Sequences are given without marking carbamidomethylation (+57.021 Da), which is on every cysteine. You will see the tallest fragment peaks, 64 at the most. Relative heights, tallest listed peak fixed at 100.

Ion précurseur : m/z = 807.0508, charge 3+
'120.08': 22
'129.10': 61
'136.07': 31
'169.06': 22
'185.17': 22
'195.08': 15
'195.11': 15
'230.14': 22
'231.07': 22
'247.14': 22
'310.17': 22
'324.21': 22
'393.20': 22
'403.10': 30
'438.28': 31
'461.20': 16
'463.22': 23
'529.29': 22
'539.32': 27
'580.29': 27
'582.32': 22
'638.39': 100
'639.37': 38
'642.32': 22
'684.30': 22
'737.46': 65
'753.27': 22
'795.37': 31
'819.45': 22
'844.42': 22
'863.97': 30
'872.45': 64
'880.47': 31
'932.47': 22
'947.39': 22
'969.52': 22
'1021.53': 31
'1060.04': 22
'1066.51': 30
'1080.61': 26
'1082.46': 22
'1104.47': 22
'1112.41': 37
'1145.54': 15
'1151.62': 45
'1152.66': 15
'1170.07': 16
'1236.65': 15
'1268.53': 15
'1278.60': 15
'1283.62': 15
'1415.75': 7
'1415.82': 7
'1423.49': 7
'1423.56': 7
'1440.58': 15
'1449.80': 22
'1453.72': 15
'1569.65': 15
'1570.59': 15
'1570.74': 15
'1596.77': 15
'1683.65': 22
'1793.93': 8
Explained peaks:
129.10  y1-H2O
136.07  Imm-Y
169.06  b2-H2O
438.28  y3
539.32  y4
638.39  y5
737.46  y6
880.47  y15++
1080.61  y9
1145.54  y20++
1151.62  y10
Candidate: [Acetyl]-SGDDDQQEHTIADDLVVTKYK, 0.90
Precursor mass error: +4.9 ppm; Bond coverage: 8 of 20; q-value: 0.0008; Observed mass: 2418.131 Da

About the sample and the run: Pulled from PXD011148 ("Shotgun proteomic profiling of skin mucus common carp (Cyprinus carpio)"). The sample was taken from Cyprinus carpio. Recorded for this sample: material: skin mucus; treatment: Ichthyophthirius multifiliis exposure by cohabitation; time: 9 days post-exposure; group: exposed 9 days. The protein sample was treated with trypsin for digestion. MS instrument: TripleTOF 5600.